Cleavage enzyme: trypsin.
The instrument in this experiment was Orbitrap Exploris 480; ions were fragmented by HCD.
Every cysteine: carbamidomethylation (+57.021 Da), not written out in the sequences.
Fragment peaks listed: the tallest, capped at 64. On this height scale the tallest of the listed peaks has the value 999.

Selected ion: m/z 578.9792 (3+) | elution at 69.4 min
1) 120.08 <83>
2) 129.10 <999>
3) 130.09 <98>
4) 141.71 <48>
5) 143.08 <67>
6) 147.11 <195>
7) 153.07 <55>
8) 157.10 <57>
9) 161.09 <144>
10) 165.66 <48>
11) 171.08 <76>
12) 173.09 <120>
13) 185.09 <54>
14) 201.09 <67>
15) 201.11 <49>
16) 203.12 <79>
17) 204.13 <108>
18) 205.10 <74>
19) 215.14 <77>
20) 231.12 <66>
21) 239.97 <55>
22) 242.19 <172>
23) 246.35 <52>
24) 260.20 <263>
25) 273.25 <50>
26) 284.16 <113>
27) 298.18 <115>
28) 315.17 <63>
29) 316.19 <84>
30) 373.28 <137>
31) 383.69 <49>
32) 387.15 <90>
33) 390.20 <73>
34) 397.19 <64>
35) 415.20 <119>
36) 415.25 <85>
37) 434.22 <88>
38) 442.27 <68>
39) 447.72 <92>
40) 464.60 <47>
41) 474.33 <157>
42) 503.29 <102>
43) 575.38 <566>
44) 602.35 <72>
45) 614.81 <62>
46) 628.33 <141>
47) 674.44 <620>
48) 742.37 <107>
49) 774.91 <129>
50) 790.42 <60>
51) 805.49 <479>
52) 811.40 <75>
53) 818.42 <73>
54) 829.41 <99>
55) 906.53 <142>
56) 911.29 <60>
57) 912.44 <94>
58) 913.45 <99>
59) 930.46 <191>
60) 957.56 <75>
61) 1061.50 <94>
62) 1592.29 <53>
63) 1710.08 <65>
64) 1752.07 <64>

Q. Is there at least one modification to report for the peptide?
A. No reportable modification.

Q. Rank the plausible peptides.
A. LKAEADNSTMVTTILK, secure, 99%

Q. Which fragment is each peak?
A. 129.10 y1-H2O+, 130.09 y1-NH3+, 147.11 y1+, 173.09 internal-AE-CO, 201.09 internal-AE, 203.12 internal-MV-CO, 215.14 internal-TI, 231.12 internal-MV, 242.19 b2+, 260.20 y2+, 298.18 internal-TTI-H2O, 316.19 internal-TTI, 373.28 y3+, 387.15 internal-AEAD, 415.20 b8++, 415.25 internal-VTTI, 442.27 b4+, 474.33 y4+, 575.38 y5+, 628.33 b6+, 674.44 y6+, 742.37 b7+, 805.49 y7+, 811.40 b8-H2O+, 829.41 b8+, 906.53 y8+, 912.44 b9-H2O+, 913.45 b9-H2O+ M+1, 930.46 b9+, 1061.50 b10+

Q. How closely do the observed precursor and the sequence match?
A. The computed m/z is 578.9817; the error is therefore -4.4 ppm.